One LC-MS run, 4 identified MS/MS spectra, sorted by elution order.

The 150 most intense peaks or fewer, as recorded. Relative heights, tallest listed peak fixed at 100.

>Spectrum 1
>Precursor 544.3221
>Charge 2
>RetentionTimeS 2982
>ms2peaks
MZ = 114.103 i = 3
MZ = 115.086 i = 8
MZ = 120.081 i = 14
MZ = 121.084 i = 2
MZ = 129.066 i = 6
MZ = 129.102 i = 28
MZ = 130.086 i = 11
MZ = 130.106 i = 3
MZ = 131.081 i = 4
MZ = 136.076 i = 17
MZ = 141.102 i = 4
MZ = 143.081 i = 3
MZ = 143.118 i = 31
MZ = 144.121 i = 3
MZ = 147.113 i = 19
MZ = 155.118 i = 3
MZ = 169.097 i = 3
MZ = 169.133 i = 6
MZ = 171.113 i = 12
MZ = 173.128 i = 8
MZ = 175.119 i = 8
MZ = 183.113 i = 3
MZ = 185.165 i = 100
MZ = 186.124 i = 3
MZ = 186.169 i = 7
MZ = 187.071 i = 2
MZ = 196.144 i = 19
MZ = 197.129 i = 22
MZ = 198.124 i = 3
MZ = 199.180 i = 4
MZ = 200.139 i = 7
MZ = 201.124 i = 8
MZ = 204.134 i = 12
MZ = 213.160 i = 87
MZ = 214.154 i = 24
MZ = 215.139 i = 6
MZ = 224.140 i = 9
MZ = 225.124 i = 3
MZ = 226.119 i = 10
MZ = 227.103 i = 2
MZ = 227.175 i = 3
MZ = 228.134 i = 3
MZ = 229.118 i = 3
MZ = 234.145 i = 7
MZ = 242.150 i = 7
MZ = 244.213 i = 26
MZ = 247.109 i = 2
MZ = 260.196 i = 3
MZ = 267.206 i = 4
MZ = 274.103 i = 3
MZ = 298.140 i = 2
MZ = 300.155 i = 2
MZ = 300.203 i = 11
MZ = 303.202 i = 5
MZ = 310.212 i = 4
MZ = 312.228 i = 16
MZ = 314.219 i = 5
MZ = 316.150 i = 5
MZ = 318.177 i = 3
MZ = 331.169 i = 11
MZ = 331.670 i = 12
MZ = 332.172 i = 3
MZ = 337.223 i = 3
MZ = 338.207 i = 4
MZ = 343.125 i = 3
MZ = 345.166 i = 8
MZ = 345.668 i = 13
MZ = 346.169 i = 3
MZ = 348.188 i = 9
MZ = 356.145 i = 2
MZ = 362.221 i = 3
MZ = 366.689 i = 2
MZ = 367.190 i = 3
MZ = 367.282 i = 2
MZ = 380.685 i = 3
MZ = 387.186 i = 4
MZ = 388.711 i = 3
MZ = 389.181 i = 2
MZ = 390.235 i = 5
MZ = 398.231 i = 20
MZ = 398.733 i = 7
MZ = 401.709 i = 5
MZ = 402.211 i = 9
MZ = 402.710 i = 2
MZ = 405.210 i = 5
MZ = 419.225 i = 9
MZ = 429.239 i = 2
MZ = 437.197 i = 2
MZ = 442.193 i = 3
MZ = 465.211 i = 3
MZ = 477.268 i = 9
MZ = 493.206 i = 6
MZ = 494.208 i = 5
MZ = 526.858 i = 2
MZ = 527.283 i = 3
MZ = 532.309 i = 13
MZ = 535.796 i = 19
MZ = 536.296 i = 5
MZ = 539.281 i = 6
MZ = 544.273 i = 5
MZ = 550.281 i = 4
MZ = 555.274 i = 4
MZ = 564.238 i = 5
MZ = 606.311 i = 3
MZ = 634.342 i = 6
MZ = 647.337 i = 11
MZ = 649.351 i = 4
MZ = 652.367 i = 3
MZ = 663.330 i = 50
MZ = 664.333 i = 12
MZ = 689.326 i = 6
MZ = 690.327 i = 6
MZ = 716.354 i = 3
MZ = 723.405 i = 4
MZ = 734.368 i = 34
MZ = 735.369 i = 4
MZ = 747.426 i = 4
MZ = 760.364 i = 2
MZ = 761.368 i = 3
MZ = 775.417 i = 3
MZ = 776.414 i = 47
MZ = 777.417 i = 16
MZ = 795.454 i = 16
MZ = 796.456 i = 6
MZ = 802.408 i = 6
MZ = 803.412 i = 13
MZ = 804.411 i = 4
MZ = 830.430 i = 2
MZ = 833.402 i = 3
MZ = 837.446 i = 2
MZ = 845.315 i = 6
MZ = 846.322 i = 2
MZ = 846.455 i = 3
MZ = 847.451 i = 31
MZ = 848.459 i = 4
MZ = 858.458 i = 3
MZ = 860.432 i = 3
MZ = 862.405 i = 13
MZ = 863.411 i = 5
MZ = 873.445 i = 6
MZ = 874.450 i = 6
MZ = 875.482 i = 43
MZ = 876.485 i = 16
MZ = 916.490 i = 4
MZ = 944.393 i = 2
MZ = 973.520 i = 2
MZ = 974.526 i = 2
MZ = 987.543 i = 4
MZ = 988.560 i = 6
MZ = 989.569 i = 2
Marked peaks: y1 +K 147.113, y2 +G 204.134, y3 +V 303.202, y4 +S 390.235, y5 +S 477.268, y6 +E 606.311, y7 +G 663.330, y8 +I 776.414, y8++ 388.711, y9 +V 875.482, y10 +L 988.560, b2 +VL 213.160, b3 +V 312.228, y1-H2O 129.102, y1-NH3 130.086, y2-H2O 186.124, y9-NH3 858.458, y9-H2O++ 429.239, a2 185.165, internal GES 274.103, internal IGE 300.155, internal IGES 387.186, y1-H2O isotope 130.106, a2 isotope 186.169, y7 isotope 664.333, y8 isotope 777.417, y9 isotope 876.485, y10 isotope 989.569
Proposed peptides:
- VLVIGESSVGK	very high
Precursor error: +1.1 ppm
Bonds covered: 10 of 10
Precursor neutral mass: 1086.630 Da
Probable co-eluting peptide: QILSDLANSK [z=2] - y2 234.145, b2 242.150, y3 348.188, y4 419.225, y5 532.309, y6 647.337, y7 734.368, y8 847.451

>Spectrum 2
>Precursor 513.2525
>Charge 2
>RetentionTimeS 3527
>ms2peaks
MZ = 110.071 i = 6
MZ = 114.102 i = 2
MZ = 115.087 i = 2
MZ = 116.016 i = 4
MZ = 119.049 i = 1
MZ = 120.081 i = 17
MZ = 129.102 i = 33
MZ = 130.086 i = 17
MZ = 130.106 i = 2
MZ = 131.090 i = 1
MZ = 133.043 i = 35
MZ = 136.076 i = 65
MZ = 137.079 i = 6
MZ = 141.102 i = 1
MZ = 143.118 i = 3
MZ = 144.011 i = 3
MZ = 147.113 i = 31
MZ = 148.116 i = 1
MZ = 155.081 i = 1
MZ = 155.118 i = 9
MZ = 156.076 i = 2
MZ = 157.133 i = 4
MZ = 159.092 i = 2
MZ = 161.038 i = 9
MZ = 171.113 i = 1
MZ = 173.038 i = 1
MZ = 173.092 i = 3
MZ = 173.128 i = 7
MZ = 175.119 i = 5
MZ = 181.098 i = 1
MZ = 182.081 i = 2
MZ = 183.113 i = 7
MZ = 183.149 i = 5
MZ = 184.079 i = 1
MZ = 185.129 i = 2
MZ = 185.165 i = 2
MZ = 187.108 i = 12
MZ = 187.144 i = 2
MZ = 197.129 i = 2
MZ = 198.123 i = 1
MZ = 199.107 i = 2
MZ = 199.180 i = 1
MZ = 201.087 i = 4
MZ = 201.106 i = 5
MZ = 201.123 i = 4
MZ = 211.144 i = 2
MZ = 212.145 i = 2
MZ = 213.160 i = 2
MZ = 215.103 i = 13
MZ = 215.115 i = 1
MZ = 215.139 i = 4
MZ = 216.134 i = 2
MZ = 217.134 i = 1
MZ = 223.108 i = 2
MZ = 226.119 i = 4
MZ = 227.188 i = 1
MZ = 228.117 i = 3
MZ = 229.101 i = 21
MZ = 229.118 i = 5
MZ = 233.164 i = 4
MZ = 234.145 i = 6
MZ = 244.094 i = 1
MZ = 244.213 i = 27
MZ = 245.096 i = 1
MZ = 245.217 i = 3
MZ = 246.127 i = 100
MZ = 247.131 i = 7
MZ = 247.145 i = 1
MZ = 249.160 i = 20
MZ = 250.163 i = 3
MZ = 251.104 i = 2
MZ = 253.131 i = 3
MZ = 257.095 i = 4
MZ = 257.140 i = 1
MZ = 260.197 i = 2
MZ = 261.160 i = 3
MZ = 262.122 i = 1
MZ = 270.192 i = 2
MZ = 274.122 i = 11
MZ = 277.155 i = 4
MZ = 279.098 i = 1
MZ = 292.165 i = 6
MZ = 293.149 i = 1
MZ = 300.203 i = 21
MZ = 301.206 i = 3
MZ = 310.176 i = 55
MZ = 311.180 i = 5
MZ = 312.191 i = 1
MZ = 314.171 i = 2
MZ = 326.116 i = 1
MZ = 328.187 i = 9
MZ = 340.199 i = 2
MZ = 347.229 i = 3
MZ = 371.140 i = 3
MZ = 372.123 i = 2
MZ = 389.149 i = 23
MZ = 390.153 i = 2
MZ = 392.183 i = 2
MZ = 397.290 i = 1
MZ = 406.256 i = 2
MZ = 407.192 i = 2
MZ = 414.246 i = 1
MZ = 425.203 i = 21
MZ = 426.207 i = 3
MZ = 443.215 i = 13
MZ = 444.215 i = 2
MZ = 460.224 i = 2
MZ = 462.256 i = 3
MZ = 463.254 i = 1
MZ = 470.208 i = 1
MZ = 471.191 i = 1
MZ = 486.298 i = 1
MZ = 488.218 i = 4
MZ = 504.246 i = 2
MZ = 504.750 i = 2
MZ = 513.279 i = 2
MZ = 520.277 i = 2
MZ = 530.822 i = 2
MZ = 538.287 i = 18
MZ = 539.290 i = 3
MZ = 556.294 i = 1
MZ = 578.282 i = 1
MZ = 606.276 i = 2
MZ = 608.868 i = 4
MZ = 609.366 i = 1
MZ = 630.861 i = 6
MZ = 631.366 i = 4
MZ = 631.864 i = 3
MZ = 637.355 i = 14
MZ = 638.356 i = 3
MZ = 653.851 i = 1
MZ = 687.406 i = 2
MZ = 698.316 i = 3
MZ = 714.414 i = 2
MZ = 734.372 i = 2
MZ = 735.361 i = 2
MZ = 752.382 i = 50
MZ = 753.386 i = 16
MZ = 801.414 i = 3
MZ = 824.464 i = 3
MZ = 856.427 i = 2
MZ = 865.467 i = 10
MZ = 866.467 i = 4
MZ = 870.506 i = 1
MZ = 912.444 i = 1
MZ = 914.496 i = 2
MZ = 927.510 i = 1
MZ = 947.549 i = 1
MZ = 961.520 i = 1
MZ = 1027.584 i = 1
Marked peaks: y1 +K 147.113, y2 +Y 310.176, y3 +D 425.203, y4 +L 538.287, y5 +V 637.355, y6 +D 752.382, y7 +L 865.467, b2 +C[Carbamidomethyl]L 274.122, b3 +D 389.149, b4 +V 488.218, y1-H2O 129.102, y1-NH3 130.086, y2-H2O 292.165, y2-NH3 293.149, y3-H2O 407.192, y4-H2O 520.277, y6-H2O 734.372, y6-NH3 735.361, b3-H2O 371.140, b4-H2O 470.208, b6-H2O 698.316, a1 133.043, a2 246.127, a4 460.224, precursor-H2O++ 504.246, internal VL-CO 185.165, internal DV-CO 187.108, internal LD-CO 201.123, internal VL 213.160, internal DV 215.103, internal LD 229.118, internal DY-CO 251.104, internal DY 279.098, internal LDV 328.187, internal LDY 392.183, internal DVLD 443.215, Imm-Y 136.076, y1-H2O isotope 130.106, y1-NH3 isotope 131.090, Imm-Y isotope 137.079, y1 isotope 148.116, a2 isotope 247.131, y2 isotope 311.180, b3 isotope 390.153, y3 isotope 426.207, internal DVLD isotope 444.215, precursor-H2O++ isotope 504.750, y4 isotope 539.290, y5 isotope 638.356, y6 isotope 753.386, y7 isotope 866.467
Proposed peptides:
- C[Carbamidomethyl]LDVLDYK	very high
Precursor error: +0.5 ppm
Bonds covered: 7 of 7
Precursor neutral mass: 1024.490 Da

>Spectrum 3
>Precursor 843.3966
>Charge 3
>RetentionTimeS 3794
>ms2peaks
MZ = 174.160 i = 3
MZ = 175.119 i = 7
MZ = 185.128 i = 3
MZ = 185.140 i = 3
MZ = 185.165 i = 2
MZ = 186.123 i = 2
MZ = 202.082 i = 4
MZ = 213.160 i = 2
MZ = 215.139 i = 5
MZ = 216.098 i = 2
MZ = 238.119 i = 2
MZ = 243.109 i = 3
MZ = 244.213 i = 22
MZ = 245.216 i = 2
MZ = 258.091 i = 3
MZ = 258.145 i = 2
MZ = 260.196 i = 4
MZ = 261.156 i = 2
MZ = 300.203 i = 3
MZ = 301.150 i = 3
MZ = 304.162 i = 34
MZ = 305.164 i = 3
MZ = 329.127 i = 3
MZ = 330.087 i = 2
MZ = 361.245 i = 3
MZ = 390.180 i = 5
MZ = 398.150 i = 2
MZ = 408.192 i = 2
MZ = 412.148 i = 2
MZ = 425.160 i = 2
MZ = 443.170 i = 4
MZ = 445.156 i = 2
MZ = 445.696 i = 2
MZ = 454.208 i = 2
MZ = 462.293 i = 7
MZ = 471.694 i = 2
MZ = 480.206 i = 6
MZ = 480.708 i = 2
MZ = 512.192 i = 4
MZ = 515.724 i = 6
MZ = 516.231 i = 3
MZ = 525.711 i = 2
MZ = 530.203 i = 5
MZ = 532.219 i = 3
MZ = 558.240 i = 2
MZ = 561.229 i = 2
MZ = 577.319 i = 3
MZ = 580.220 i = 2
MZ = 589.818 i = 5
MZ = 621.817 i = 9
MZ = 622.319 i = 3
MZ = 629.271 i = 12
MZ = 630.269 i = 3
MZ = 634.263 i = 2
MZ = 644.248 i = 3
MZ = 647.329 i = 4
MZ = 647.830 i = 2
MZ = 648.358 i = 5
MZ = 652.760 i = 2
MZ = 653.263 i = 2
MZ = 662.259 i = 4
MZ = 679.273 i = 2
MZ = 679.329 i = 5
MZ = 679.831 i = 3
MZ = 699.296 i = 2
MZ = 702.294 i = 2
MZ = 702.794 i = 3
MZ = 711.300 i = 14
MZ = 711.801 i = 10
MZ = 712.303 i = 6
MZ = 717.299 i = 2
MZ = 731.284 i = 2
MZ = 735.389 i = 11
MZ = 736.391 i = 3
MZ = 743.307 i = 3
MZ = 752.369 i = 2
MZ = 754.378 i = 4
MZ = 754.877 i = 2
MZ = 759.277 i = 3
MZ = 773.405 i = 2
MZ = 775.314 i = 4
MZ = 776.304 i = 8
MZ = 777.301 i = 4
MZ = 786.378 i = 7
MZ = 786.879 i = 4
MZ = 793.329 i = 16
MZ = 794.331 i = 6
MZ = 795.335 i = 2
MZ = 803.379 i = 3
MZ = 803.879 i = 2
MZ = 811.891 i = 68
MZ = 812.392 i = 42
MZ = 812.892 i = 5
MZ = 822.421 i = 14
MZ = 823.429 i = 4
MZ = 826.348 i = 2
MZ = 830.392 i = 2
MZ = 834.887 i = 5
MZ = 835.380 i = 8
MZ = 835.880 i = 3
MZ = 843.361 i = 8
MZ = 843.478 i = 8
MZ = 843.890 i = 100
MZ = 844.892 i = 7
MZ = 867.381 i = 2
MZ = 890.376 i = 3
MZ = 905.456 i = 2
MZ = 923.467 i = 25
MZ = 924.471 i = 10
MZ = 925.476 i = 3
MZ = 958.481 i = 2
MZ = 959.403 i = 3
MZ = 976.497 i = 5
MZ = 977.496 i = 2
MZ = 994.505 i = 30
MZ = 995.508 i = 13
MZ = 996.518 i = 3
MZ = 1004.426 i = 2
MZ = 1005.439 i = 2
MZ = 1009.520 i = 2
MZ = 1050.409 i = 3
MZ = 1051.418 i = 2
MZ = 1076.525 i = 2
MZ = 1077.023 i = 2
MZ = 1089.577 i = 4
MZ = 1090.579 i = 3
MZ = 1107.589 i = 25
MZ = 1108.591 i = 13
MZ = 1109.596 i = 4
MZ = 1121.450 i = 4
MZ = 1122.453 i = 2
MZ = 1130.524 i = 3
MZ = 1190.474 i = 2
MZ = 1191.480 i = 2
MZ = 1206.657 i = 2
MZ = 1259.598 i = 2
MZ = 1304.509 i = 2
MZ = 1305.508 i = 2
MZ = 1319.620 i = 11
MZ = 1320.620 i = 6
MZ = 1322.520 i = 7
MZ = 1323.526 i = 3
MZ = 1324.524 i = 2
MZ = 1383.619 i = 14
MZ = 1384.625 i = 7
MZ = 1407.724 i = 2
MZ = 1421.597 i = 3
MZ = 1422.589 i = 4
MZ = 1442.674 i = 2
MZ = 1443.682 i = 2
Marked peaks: y2 +IK 260.196, y3 +T 361.245, y4 +T 462.293, y5 +D 577.319, y6 +A 648.358, y7 +S 735.389, y8 +S 822.421, y9 +T 923.467, y10 +A 994.505, y11 +L 1107.589, y12 +V 1206.657, y14 +SN 1407.724, b3 +VGT 258.145, b5 +C[Carbamidomethyl]N 532.219, b7 +FN 793.329, b8 +P 890.376, b9 +C[Carbamidomethyl] 1050.409, b10 +A 1121.450, b12 +SN 1322.520, b13 +V 1421.597, y9-H2O 905.456, y10-H2O 976.497, y11-H2O 1089.577, b6-NH3 662.259, b7-H2O 775.314, b7-NH3 776.304, b11-H2O 1190.474, b12-H2O 1304.509, b12-NH3 1305.508, internal SNV 301.150, internal PC[Carbamidomethyl]A 329.127, internal NPC[Carbamidomethyl]A 443.170, internal PC[Carbamidomethyl]ASN 530.203, internal PC[Carbamidomethyl]ASNV 629.271, internal PC[Carbamidomethyl]ASNV isotope 630.269, y7 isotope 736.391, b7-NH3 isotope 777.301, b7 isotope 794.331, b7 2nd isotope 795.335, y8 isotope 823.429, y9 isotope 924.471, y9 2nd isotope 925.476, y10-H2O isotope 977.496, y10 isotope 995.508, y10 2nd isotope 996.518, b9 isotope 1051.418, y11-H2O isotope 1090.579, y11 isotope 1108.591, y11 2nd isotope 1109.596, b10 isotope 1122.453, b11-H2O isotope 1191.480, b12 isotope 1323.526, b12 2nd isotope 1324.524, b13 isotope 1422.589
Proposed peptides:
- VGTC[Carbamidomethyl]NFNPC[Carbamidomethyl]ASNVLATSSADTTIK	very high
Precursor error: -0.1 ppm
Bonds covered: 17 of 23
Precursor neutral mass: 2527.168 Da

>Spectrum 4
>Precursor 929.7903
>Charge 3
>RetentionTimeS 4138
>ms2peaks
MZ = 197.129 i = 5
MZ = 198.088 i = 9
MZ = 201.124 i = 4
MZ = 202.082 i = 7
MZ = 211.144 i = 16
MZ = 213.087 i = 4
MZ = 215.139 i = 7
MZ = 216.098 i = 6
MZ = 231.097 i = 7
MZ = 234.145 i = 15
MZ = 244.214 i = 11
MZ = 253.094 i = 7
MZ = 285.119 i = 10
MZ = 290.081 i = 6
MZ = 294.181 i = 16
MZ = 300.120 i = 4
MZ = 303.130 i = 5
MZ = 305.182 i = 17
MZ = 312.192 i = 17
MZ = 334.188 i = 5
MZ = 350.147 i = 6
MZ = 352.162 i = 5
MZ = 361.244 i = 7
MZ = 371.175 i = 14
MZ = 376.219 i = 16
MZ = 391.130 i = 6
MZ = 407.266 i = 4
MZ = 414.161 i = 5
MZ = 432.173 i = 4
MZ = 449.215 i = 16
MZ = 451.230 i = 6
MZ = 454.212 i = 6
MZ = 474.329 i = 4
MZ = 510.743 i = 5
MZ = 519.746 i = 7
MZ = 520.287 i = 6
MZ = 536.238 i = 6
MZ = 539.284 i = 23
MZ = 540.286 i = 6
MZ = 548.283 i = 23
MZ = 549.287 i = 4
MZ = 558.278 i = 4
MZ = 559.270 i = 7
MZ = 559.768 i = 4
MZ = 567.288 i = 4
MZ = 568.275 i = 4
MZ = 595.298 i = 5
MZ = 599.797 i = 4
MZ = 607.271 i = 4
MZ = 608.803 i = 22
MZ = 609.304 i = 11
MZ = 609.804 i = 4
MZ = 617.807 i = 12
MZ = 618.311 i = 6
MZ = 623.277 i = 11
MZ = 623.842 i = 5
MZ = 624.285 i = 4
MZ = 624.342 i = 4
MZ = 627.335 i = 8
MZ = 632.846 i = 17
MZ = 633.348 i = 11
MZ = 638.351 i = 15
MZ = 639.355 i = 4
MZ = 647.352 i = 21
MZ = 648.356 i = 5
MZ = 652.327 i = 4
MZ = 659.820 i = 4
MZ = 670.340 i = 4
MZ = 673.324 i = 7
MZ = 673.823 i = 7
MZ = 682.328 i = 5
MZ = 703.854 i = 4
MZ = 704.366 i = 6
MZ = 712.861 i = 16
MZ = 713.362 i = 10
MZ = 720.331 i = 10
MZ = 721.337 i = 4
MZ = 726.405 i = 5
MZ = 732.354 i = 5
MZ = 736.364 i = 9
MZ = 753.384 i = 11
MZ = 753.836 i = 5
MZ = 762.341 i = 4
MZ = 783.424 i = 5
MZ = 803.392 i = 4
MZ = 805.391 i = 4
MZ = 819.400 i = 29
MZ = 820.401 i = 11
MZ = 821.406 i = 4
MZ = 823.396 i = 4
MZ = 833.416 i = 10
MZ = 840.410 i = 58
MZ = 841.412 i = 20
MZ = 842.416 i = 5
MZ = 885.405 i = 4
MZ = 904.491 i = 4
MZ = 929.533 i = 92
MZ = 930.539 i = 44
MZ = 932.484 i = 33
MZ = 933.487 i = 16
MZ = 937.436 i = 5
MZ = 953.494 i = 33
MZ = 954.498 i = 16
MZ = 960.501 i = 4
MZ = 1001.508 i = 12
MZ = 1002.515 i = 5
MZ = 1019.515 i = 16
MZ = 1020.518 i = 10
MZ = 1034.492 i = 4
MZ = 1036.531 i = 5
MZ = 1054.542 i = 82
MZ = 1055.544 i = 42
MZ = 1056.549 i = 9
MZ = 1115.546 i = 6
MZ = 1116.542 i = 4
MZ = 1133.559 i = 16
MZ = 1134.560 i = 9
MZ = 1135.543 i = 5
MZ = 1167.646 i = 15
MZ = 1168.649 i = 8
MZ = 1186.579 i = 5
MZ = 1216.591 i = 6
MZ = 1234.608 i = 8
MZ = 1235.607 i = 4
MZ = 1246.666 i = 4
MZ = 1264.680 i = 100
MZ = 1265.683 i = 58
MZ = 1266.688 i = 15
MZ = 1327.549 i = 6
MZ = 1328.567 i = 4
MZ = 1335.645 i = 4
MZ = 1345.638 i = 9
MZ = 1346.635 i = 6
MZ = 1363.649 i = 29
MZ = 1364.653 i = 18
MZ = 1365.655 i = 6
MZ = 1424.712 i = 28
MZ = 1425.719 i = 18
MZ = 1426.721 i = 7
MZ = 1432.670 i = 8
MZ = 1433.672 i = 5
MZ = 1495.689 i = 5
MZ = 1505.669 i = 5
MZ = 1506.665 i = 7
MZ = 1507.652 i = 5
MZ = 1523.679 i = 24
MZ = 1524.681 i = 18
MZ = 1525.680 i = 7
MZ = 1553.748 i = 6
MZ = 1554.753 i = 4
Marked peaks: y2 +SK 234.145, y3 +A 305.182, y4 +A 376.219, y5 +Y 539.284, y6 +V 638.351, y7 +D 753.384, y8 +S 840.410, y9 +I 953.494, y10 +T 1054.542, y12 +PI 1264.680, y12++ 632.846, y13 +C[Carbamidomethyl] 1424.712, y13++ 712.861, y14 +E 1553.748, b2 +VP 197.129, b3 +H 334.188, b4 +D 449.215, b5 +V 548.283, b6 +V 647.352, b7 +G 704.366, b8 +D 819.400, b9 +I 932.484, b10 +S 1019.515, b11 +N 1133.559, b11++ 567.288, b12 +T 1234.608, b12++ 617.807, b13 +E 1363.649, b13++ 682.328, b14 +C[Carbamidomethyl] 1523.679, b14++ 762.341, y10-H2O 1036.531, y12-H2O 1246.666, y12-H2O++ 623.842, y13-H2O++ 703.854, y25-H2O++ 1335.645, b10-H2O 1001.508, b11-H2O 1115.546, b11-H2O++ 558.278, b12-H2O 1216.591, b12-H2O++ 608.803, b13-H2O 1345.638, b13-H2O++ 673.324, b14-H2O 1505.669, b14-NH3 1506.665, b14-NH3++ 753.836, a5 520.287, a9 904.491, a14 1495.689, internal NT-H2O 198.088, internal IS 201.124, internal SN 202.082, internal PI 211.144, internal TE-H2O 213.087, internal IT 215.139, internal NT 216.098, internal TE 231.097, internal HD 253.094, internal SNT-H2O 285.119, internal EC[Carbamidomethyl] 290.081, internal PIT-H2O 294.181, internal SNT 303.130, internal PIT 312.192, internal PHD 350.147, internal HDV 352.162, internal C[Carbamidomethyl]PI 371.175, internal TEC[Carbamidomethyl] 391.130, internal SNTE 432.173, internal HDVV 451.230, internal PITISD 627.335, y5 isotope 540.286, b5 isotope 549.287, b12-H2O++ isotope 609.304, b12-H2O++ 2nd isotope 609.804, b12++ isotope 618.311, y12-H2O++ isotope 624.342, y12++ isotope 633.348, y6 isotope 639.355, b6 isotope 648.356, b13-H2O++ isotope 673.823, y13++ isotope 713.362, b8 isotope 820.401, b8 2nd isotope 821.406, y8 isotope 841.412, y8 2nd isotope 842.416, b9 isotope 933.487, y9 isotope 954.498, b10-H2O isotope 1002.515, b10 isotope 1020.518, y10 isotope 1055.544, y10 2nd isotope 1056.549, b11-H2O isotope 1116.542, b11 isotope 1134.560, b12 isotope 1235.607, y12 isotope 1265.683, y12 2nd isotope 1266.688, b13-H2O isotope 1346.635, b13 isotope 1364.653, b13 2nd isotope 1365.655, y13 isotope 1425.719, y13 2nd isotope 1426.721, b14 isotope 1524.681, b14 2nd isotope 1525.680, y14 isotope 1554.753
Proposed peptides:
- VPHDVVGDISNTEC[Carbamidomethyl]PITISDVYAASK	very high
Precursor error: +2.1 ppm
Bonds covered: 22 of 25
Precursor neutral mass: 2786.349 Da

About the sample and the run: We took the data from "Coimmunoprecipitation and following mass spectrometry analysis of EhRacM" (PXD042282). Source organism: Entamoeba histolytica HM-1:IMSS. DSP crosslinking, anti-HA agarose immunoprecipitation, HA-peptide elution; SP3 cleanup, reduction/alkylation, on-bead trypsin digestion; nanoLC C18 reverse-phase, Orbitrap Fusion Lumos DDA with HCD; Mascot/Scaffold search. The sample: strain: HM-1:IMSS; material: trophozoites; genotype: HA-EhRacM overexpression; treatment: DSP crosslinking; medium: BIS medium; extract: anti-HA co-immunoprecipitation eluate. Proteins were subjected to digestion with trypsin. Run on Orbitrap Fusion Lumos.